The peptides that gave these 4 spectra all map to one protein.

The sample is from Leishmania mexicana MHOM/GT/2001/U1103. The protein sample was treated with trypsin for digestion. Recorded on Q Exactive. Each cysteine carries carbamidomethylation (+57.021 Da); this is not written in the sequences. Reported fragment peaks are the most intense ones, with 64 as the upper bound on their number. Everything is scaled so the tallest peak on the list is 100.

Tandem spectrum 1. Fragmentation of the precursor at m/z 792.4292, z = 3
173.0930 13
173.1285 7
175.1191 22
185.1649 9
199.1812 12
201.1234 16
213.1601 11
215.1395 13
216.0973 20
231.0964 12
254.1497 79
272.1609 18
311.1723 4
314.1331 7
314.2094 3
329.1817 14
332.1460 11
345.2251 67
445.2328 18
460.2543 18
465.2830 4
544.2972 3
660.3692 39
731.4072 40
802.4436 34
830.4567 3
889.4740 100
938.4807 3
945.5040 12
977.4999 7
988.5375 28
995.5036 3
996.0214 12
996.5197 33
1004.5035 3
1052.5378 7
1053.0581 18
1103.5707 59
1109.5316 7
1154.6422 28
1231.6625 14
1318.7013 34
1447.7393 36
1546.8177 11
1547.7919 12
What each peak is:
- 173.0930: b2+
- 173.1285: int TV-CO
- 175.1191: y1+
- 185.1649: int VL-CO
- 201.1234: int TV
- 213.1601: int VL
- 215.1395: int LT
- 231.0964: int TE
- 254.1497: b3-H2O+
- 272.1609: b3+
- 314.1331: int TTE-H2O
- 314.2094: int TVL
- 329.1817: int VSAA
- 332.1460: int TTE
- 345.2251: y3+
- 445.2328: int LTTE
- 460.2543: y4+
- 660.3692: y6+
- 731.4072: y7+
- 802.4436: y8+
- 830.4567: y16++
- 889.4740: y9+
- 945.5040: y18++
- 988.5375: y10+
- 996.0214: y19++
- 1103.5707: y11+
- 1231.6625: y12+
- 1318.7013: y13+
- 1447.7393: y14+
- 1546.8177: y15+
Possible peptides:
1. ATVLTTELVESKDVSAASLDIGR (0.99)

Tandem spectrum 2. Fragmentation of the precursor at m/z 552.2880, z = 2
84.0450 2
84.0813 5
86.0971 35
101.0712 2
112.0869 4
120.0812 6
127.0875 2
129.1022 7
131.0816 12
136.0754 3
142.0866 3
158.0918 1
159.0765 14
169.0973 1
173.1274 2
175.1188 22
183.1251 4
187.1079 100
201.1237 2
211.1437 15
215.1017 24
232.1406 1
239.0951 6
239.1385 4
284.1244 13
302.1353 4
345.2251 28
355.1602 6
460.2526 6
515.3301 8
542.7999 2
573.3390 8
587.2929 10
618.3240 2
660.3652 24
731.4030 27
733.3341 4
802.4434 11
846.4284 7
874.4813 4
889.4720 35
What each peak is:
- 86.0971: imm(L/I)
- 112.0869: imm(R-NH3)
- 131.0816: int SA-CO
- 158.0918: y1-NH3+
- 159.0765: int SA
- 173.1274: int SL-CO
- 175.1188: y1+
- 187.1079: a2+
- 201.1237: int SL
- 215.1017: b2+
- 232.1406: y2+
- 284.1244: b3-H2O+
- 302.1353: b3+
- 345.2251: y3+
- 355.1602: b4-H2O+
- 460.2526: y4+
- 573.3390: y5+
- 660.3652: y6+
- 731.4030: y7+
- 802.4434: y8+
- 889.4720: y9+
Possible peptides:
1. DVSAASLDIGR (0.99)

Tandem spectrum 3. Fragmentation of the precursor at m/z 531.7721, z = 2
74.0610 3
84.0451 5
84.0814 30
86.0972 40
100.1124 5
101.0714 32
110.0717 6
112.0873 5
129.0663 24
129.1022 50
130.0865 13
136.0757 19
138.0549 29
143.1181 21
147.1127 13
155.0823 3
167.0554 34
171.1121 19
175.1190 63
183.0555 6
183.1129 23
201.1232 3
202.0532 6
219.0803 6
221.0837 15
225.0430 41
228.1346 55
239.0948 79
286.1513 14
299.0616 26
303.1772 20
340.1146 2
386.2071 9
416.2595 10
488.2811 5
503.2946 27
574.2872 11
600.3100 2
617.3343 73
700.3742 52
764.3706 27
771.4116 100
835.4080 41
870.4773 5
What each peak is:
- 84.0451: imm(Q-NH3)
- 86.0972: imm(L/I)
- 101.0714: a2+
- 112.0873: imm(R-NH3)
- 129.0663: b2+
- 175.1190: y1+
- 228.1346: b3+
- 286.1513: y2-NH3+
- 303.1772: y2+
- 416.2595: y3+
- 503.2946: y4+
- 600.3100: y5-NH3+
- 617.3343: y5+
- 700.3742: y6-CH4SO+
- 764.3706: y6+
- 771.4116: y7-CH4SO+
- 835.4080: y7+
- 870.4773: y8-CH4SO+
Possible peptides:
1. GAVAM(ox)NSIQR (0.99)

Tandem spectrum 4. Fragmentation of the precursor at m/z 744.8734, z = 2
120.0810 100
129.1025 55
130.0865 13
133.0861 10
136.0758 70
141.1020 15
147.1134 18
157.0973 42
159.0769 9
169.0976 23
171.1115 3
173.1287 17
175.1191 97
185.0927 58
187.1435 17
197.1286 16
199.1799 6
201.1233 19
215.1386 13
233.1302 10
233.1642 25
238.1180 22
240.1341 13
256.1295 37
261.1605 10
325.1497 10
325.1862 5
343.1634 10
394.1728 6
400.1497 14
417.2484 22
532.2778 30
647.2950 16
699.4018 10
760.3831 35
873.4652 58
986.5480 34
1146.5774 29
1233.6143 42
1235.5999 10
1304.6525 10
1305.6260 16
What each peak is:
- 141.1020: int PA-CO
- 157.0973: a2+
- 159.0769: int AS
- 169.0976: int PA
- 175.1191: y1+
- 185.0927: b2+
- 238.1180: b3-H2O+
- 256.1295: b3+
- 325.1497: b4-H2O+
- 343.1634: b4+
- 417.2484: y3+
- 532.2778: y4+
- 647.2950: y5+
- 760.3831: y6+
- 873.4652: y7+
- 986.5480: y8+
- 1146.5774: y9+
- 1233.6143: y10+
- 1304.6525: y11+
Possible peptides:
1. SPASCIILDDLER (0.99)

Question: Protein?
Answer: Vesicle-fusing ATPase (LMXM_20_0810, E9AUL9).

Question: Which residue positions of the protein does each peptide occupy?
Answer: GAVAMNSIQR (63-72), ATVLTTELVESKDVSAASLDIGR (151-173), DVSAASLDIGR (163-173), SPASCIILDDLER (592-604).

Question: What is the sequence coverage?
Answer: 46 of its 738 residues (6%).